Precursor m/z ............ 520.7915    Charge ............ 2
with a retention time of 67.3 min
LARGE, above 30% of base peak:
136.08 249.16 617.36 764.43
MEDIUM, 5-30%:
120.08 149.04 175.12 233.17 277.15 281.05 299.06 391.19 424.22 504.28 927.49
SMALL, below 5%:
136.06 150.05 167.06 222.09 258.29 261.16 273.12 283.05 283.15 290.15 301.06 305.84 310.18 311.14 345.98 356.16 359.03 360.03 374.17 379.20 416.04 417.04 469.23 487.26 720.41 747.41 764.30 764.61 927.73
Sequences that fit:
- IYFLLTDR (very strong, 99%)
Mods: none; Mass error: -1.7 ppm; Backbone bonds with an ion: 6 of 7; Cleavage: one end was not made by the enzyme; Residues the ladder does not order: T6-D7
Peak assignments: 175.12 [y1] | 391.19 [y3] | 504.28 [y4] | 617.36 [y5] | 764.43 [y6] | 927.49 [y7] | 277.15 [b2] | 424.22 [b3] | 273.12 [y2-NH3] | 374.17 [y3-NH3] | 487.26 [y4-NH3] | 249.16 [a2] | 233.17 [int(FL-CO)] | 261.16 [int(FL)] | 283.15 [int(YF-CO)] | 311.14 [int(YF)] | 120.08 [imm(F)] | 136.08 [imm(Y)]

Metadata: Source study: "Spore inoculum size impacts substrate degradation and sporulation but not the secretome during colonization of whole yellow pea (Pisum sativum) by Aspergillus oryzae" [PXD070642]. The study's record names Lathyrus oleraceus and Aspergillus oryzae RIB40. Recorded for this sample: material: aqueous extract of colonized pea; time: 7 days; medium: whole yellow pea (solid-state fermentation). The proteins had been digested by trypsin. Acquisition instrument: Orbitrap Exploris 480.